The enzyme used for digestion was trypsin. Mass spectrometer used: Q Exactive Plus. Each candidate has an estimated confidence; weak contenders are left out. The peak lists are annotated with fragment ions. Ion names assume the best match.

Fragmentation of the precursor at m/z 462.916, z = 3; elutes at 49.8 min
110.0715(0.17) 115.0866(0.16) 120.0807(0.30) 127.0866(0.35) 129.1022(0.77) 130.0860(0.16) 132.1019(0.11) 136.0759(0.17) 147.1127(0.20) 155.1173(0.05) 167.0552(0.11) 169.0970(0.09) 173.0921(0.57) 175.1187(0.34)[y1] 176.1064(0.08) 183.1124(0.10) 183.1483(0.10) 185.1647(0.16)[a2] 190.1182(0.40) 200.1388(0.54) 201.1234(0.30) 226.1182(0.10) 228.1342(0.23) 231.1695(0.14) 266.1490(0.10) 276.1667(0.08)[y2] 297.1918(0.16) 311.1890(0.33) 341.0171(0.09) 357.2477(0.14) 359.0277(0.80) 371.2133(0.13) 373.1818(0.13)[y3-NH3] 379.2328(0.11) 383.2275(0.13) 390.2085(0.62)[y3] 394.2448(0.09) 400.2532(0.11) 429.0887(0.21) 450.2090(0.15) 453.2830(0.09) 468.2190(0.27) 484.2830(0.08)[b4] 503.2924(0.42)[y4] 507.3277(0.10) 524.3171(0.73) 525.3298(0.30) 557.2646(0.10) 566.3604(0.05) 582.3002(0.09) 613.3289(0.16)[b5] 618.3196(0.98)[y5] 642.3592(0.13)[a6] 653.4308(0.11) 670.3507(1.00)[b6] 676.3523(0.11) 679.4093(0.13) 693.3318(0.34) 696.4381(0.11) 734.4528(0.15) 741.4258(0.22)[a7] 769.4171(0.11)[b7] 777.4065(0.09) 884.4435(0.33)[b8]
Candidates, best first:
- LVRDEGVDINTR [0.99]
Mods: none; Formula: C57H99N19O21; Explained intensity: 31%; Bond coverage: 8 of 11; From protein: DnaJ protein, putative (PBANKA_1224200, A0A509ANU3); Protein positions: 724-735; Organism: Plasmodium berghei; Precursor neutral mass: 1385.726 Da